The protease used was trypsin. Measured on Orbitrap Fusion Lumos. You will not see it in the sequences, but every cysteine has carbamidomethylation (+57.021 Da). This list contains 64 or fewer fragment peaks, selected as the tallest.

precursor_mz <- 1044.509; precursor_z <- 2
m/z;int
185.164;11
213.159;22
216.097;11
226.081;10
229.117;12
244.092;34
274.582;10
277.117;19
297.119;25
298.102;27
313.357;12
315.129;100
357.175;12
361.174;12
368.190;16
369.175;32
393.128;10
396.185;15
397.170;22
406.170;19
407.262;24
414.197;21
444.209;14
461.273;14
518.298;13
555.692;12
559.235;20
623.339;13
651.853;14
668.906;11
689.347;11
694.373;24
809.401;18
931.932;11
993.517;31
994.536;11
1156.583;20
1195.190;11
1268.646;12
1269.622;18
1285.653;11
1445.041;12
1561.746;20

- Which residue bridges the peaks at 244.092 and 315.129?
  The spacing comes out at 71.037. That corresponds to alanine (A), residue mass 71.037.

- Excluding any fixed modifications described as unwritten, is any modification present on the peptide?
  No modifications to list.

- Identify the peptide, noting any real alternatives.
  QDAVLNYQYALDASEFLK 99%

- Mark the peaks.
  int. VL-CO	185.16
int. VL	213.16
a2	216.10
b2-H2O	226.08
int. LD	229.12
b2	244.09
int. EF	277.12
b3-H2O	297.12
b3-NH3	298.10
b3	315.13
b4-H2O	396.19
b4-NH3	397.17
int. NYQ	406.17
y3	407.26
b4	414.20
y4-H2O	518.30
y5	623.34
y6	694.37
y7	809.40
y9	993.52
y10	1156.58
y13	1561.75

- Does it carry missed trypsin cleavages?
  There are none.

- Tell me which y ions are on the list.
  y3, y5, y6, y7, y9, y10 and y13.